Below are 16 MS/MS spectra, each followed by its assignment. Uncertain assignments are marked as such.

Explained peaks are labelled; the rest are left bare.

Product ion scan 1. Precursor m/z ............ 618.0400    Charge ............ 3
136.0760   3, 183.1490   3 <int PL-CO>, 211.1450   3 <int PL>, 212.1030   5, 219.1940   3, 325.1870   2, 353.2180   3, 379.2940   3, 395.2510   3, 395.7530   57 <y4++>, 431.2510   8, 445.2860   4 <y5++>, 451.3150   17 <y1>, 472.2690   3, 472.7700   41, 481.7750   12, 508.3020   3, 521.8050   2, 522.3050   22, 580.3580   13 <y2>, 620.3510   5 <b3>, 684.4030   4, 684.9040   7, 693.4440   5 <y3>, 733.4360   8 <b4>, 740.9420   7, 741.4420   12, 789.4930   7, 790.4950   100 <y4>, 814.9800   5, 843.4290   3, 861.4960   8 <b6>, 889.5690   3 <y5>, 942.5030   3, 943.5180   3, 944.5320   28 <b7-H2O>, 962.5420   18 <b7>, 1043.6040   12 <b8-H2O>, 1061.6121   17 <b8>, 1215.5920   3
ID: [iTRAQ8plex]-SVELGATVPLEK[iTRAQ8plex] via the M+1 peak - confident
Mods: an iTRAQ 8-plex tag on the N-terminus and an iTRAQ 8-plex tag on K12
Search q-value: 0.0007
Stretches of unproven order: S1-E3, G5-A6

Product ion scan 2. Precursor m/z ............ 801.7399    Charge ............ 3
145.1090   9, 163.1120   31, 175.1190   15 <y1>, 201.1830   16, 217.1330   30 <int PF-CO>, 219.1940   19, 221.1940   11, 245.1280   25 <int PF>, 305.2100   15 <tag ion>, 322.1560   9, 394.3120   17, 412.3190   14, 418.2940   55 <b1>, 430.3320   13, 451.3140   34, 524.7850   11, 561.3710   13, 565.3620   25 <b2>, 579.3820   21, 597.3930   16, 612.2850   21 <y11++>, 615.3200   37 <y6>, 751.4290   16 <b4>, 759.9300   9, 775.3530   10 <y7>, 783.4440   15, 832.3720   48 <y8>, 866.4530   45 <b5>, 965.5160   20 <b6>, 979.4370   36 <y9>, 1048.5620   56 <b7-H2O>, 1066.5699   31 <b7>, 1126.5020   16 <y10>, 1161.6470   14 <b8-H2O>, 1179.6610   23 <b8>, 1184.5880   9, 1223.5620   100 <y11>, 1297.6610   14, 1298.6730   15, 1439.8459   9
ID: [iTRAQ8plex]-IFGQ[Deamidated]DVTLPFFGC[Carbamidomethyl]PTAGNR via the M+1 peak - fairly confident
Mods: an iTRAQ 8-plex tag on the N-terminus, deamidation on Q4 and carbamidomethylation on C13
Stretches of unproven order: G3-Q4, P14-N18

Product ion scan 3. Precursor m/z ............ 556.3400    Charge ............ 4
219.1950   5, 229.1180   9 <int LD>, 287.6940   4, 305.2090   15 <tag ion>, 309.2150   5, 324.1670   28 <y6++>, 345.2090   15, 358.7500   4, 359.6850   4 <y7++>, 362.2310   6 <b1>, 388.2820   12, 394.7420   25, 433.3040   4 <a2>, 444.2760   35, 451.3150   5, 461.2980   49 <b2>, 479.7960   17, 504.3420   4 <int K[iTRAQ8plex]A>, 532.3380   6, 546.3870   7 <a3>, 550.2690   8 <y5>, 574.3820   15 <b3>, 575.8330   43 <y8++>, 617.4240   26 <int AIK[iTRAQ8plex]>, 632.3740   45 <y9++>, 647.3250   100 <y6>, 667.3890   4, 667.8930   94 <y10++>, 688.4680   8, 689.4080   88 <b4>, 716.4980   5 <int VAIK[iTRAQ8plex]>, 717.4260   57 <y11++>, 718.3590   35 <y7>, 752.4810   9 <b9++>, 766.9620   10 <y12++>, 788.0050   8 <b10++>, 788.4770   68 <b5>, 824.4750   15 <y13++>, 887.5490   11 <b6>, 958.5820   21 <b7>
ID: [iTRAQ8plex]-GVLDVVAIK[iTRAQ8plex]APGFGNR via the M+1 peak - confident
Mods: an iTRAQ 8-plex tag on the N-terminus and an iTRAQ 8-plex tag on K9
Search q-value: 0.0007
Stretches of unproven order: G12-R16

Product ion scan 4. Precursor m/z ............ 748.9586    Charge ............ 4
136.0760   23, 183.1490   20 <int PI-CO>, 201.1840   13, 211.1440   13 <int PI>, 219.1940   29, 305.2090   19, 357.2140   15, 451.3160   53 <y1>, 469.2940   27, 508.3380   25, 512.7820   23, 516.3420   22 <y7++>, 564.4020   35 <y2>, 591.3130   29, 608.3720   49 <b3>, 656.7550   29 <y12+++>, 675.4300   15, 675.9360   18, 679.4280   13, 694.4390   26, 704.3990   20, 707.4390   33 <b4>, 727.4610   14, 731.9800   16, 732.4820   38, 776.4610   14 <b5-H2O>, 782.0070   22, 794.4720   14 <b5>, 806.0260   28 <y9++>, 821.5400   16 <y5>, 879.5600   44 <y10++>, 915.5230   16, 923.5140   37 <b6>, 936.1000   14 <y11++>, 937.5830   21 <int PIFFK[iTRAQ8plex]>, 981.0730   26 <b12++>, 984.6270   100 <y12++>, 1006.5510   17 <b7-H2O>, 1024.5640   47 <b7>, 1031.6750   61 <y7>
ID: [iTRAQ8plex]-FGVVSETPIFFK[iTRAQ8plex]PIGTVIK[iTRAQ8plex] via the M+1 peak - confident
Mods: an iTRAQ 8-plex tag on the N-terminus, an iTRAQ 8-plex tag on K12 and an iTRAQ 8-plex tag on K19
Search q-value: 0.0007
Stretches of unproven order: F1-V3, F11-K12, P13-I14, G15-V17

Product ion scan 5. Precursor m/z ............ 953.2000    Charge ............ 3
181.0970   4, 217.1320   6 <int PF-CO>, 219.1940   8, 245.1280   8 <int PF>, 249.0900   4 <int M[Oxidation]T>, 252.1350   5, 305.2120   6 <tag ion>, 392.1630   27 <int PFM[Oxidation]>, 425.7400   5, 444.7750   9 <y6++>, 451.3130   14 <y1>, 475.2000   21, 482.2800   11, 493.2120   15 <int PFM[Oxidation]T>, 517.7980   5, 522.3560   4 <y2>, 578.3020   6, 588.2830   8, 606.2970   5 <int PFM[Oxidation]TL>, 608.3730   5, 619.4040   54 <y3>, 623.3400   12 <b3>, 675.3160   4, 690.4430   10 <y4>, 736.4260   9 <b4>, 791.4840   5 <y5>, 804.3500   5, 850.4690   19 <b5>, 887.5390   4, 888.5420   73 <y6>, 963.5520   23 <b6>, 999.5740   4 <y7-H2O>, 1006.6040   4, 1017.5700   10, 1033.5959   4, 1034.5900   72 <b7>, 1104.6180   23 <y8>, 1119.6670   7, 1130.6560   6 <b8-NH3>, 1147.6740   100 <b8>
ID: [iTRAQ8plex]-NGFINLAIPFM[Oxidation]TLSEPTAPAK[iTRAQ8plex] via the M+1 peak - fairly confident; [iTRAQ8plex]-NGFINLAIP[Oxidation]FMTLSEPTAPAK[iTRAQ8plex] via the M+1 peak - doubtful
Mods: an iTRAQ 8-plex tag on the N-terminus, oxidation on M11 and an iTRAQ 8-plex tag on K21
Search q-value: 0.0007
Stretches of unproven order: N1-F3, P9-L13, S14-E15

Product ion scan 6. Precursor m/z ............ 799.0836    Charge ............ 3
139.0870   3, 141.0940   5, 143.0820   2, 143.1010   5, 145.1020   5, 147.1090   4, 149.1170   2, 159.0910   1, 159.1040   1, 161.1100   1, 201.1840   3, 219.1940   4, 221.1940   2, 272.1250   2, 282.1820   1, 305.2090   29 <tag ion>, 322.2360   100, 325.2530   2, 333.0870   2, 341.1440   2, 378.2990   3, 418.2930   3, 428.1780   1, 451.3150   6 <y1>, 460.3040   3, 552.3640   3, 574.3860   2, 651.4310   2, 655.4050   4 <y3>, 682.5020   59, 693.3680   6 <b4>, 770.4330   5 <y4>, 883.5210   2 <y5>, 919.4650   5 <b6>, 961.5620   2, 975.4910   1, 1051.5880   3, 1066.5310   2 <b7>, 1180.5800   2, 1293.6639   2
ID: [iTRAQ8plex]-SVSDPEFC[Carbamidomethyl]DGLIDGFK[iTRAQ8plex] via the M+1 peak - fairly confident
Mods: an iTRAQ 8-plex tag on the N-terminus, carbamidomethylation on C8 and an iTRAQ 8-plex tag on K16
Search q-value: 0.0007
Stretches of unproven order: S1-D4, P5-E6, C8-L11, G14-F15

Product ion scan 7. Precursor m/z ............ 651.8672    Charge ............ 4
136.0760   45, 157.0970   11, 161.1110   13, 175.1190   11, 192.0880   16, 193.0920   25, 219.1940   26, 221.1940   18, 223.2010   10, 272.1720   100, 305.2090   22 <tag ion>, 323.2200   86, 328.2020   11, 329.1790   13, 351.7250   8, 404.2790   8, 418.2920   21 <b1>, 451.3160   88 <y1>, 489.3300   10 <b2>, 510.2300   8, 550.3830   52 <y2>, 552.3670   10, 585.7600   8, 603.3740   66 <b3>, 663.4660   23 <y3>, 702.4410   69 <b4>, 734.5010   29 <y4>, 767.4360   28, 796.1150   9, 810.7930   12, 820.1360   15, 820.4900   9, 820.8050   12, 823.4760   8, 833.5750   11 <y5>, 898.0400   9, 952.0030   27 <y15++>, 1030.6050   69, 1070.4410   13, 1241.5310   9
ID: [iTRAQ8plex]-IANVPN[Deamidated]GQQDNESVVALVK[iTRAQ8plex] - tentative; [iTRAQ8plex]-IANVPNGQQDN[Deamidated]ESVVALVK[iTRAQ8plex] - doubtful; [iTRAQ8plex]-IANVPNGQQDNESVVALVK[iTRAQ8plex] via the M+1 peak - doubtful

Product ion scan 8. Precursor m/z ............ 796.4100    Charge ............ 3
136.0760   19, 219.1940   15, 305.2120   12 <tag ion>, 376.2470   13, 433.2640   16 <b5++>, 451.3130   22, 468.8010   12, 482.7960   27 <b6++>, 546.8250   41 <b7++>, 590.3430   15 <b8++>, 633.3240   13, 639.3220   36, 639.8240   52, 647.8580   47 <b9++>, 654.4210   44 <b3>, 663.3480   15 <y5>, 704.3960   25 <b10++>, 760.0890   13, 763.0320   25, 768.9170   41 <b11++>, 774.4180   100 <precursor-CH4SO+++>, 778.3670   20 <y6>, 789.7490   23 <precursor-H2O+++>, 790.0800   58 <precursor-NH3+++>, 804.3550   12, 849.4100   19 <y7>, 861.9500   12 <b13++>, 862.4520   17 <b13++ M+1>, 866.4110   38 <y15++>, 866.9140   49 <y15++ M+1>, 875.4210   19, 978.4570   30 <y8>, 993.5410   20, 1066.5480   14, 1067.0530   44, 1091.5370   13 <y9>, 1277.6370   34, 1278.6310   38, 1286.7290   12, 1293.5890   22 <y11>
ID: [iTRAQ8plex]-VLHPNVQSDIEADLDLM[Oxidation]R via the M+2 peak - confident
Mods: an iTRAQ 8-plex tag on the N-terminus and oxidation on M17
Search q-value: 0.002
Stretches of unproven order: V1-H3, P4-N5, L14-R18

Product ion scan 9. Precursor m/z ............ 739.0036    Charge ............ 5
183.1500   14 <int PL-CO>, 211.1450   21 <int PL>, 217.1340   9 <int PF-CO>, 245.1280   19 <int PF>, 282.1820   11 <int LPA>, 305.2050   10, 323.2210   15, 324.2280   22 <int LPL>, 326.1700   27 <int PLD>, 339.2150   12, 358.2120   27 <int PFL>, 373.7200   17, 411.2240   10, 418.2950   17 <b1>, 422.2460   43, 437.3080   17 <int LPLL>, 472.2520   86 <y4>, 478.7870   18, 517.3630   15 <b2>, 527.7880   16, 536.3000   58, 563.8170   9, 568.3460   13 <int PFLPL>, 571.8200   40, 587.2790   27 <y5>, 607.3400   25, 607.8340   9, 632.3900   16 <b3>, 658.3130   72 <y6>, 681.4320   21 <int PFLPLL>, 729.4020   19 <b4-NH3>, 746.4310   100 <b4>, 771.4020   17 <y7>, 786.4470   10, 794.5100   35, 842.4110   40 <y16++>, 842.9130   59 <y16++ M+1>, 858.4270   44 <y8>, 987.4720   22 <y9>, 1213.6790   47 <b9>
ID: [iTRAQ8plex]-LVDNPLDAAPFLPLLLPALQTN[Deamidated]AESIADPEAR via the M+1 peak - tentative; [iTRAQ8plex]-LVDNPLDAAPFLPLLLPALQ[Deamidated]TNAESIADPEAR via the M+1 peak - doubtful; [iTRAQ8plex]-LVDNPLDAAPFLPLLLPALQTNAESIADPEAR via the M+2 peak - doubtful

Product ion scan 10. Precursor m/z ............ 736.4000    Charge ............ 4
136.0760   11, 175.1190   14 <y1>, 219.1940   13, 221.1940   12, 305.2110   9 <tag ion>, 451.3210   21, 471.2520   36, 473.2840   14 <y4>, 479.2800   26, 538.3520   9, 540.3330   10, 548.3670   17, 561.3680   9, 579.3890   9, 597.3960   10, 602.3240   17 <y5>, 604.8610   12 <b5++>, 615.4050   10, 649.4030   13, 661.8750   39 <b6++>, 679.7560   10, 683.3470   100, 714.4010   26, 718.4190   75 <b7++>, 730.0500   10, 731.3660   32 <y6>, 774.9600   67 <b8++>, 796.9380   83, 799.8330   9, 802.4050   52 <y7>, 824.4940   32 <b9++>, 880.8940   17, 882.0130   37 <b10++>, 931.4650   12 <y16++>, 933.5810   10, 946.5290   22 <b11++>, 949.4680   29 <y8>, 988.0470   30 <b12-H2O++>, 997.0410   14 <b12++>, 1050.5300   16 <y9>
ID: [iTRAQ8plex]-N[Deamidated]K[iTRAQ8plex]DLQNLLVDETFAEEINAR via the M+1 peak - doubtful; [iTRAQ8plex]-NK[iTRAQ8plex]DLQN[Deamidated]LLVDETFAEEINAR via the M+1 peak - doubtful; [iTRAQ8plex]-NK[iTRAQ8plex]DLQ[Deamidated]NLLVDETFAEEINAR via the M+1 peak - doubtful

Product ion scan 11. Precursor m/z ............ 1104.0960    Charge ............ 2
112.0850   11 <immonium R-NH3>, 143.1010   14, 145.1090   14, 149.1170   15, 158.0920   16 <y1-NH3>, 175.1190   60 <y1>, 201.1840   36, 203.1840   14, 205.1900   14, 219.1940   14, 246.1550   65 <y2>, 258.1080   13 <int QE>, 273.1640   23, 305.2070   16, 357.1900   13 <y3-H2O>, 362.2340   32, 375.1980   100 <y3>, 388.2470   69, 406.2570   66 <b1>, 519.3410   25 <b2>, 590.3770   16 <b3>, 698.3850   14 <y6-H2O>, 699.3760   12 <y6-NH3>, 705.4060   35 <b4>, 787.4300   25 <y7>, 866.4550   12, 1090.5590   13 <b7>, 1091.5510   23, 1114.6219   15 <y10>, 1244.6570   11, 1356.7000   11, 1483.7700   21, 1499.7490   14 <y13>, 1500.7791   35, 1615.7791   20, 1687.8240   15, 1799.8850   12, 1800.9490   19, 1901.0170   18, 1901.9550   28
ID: [iTRAQ8plex]-TIADQQEVVEALLDEAR via the M+3 peak - leaning; [iTRAQ8plex]-TIADQQ[Deamidated]EVVEALLDEAR via the M+2 peak - doubtful; [iTRAQ8plex]-TIADQ[Deamidated]QEVVEALLDEAR via the M+2 peak - doubtful

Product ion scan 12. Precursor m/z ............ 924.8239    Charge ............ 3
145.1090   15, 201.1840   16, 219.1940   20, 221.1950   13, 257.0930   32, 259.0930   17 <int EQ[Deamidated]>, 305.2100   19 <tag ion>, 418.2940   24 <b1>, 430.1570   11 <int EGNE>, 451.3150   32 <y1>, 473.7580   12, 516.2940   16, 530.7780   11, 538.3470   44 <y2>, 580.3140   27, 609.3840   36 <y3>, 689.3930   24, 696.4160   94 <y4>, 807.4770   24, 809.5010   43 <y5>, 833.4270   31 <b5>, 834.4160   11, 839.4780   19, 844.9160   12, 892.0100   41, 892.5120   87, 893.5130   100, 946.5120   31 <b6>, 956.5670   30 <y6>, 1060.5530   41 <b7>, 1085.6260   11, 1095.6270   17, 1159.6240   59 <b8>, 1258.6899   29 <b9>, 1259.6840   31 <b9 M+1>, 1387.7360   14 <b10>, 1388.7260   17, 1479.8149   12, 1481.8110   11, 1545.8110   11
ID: [iTRAQ8plex]-LGEDNINVVEGNEQ[Deamidated]FISASK[iTRAQ8plex] - tentative; [iTRAQ8plex]-LGEDNINVVEGN[Deamidated]EQFISASK[iTRAQ8plex] - doubtful; [iTRAQ8plex]-LGEDNINVVEGNEQFISASK[iTRAQ8plex] via the M+1 peak - doubtful

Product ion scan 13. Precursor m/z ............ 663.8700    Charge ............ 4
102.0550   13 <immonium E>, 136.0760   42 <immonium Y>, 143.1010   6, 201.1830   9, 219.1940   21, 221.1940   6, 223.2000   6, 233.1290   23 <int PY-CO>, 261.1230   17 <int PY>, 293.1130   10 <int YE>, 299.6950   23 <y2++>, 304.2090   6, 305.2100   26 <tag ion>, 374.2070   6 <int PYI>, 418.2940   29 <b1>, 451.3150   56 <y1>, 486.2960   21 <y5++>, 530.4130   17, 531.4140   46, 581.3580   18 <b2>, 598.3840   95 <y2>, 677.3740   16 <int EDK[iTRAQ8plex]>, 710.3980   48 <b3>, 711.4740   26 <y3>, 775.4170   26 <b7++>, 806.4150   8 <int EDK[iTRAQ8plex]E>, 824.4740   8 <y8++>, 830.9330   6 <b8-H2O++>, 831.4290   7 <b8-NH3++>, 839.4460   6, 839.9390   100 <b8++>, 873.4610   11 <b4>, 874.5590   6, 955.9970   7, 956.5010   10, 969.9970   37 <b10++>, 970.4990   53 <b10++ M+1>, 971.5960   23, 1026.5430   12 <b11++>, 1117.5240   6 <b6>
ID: [iTRAQ8plex]-LYEYEDK[iTRAQ8plex]EPYIFK[iTRAQ8plex] via the M+3 peak - confident
Mods: an iTRAQ 8-plex tag on the N-terminus, an iTRAQ 8-plex tag on K7 and an iTRAQ 8-plex tag on K13
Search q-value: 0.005
Stretches of unproven order: P9-Y10

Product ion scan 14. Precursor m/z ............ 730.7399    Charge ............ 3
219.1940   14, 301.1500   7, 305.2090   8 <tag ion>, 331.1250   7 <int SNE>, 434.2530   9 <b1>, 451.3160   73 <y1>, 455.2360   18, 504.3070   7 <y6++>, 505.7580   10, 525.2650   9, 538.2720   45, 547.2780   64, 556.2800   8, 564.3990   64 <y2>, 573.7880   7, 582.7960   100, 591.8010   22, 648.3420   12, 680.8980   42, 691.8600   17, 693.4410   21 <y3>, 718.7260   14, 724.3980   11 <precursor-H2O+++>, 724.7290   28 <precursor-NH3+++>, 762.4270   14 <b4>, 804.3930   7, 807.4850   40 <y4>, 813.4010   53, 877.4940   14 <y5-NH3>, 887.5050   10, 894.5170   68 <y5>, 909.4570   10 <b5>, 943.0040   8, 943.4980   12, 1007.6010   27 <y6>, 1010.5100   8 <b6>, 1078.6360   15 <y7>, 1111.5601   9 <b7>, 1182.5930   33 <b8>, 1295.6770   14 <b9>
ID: [iTRAQ8plex]-ELSQM[Oxidation]TTALSNELK[iTRAQ8plex] via the M+1 peak - confident
Mods: an iTRAQ 8-plex tag on the N-terminus, oxidation on M5 and an iTRAQ 8-plex tag on K14
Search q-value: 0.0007
Stretches of unproven order: L2-Q4

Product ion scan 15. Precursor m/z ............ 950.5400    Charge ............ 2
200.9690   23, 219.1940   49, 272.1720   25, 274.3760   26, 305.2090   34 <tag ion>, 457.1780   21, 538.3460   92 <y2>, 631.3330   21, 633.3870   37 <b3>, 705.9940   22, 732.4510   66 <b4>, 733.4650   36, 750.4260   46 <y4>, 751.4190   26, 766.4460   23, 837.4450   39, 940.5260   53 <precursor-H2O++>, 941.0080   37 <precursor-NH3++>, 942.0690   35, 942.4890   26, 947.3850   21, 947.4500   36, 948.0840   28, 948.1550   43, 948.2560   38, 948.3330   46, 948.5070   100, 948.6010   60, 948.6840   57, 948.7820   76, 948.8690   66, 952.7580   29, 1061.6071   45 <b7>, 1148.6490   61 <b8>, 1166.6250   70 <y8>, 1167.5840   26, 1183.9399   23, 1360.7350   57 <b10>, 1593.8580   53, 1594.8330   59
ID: [iTRAQ8plex]-NTLVTDLSPDSK[iTRAQ8plex] via the M+2 peak - tentative

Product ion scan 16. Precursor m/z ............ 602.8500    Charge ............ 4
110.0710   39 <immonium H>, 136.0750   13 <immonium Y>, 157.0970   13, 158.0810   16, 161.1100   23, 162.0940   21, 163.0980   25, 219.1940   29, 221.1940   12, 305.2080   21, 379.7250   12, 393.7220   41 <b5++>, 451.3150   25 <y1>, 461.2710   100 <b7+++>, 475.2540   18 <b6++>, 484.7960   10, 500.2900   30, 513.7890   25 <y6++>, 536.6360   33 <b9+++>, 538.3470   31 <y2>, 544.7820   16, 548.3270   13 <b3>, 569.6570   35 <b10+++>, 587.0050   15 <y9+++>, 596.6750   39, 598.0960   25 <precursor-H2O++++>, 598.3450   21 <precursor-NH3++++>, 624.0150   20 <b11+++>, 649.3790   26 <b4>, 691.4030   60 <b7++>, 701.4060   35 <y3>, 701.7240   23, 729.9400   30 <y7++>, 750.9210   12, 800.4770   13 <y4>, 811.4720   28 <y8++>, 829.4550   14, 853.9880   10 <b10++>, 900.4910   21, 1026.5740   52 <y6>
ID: [iTRAQ8plex]-TAATHYK[iTRAQ8plex]PEVYSK[iTRAQ8plex] via the M+1 peak - confident
Mods: an iTRAQ 8-plex tag on the N-terminus, an iTRAQ 8-plex tag on K7 and an iTRAQ 8-plex tag on K13
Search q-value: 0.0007
Stretches of unproven order: T1-A3, P8-E9

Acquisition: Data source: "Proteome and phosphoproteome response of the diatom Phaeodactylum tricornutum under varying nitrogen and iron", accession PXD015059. Organism: Phaeodactylum tricornutum. Digestion protease: trypsin. Note that the instrument was LTQ Orbitrap Velos.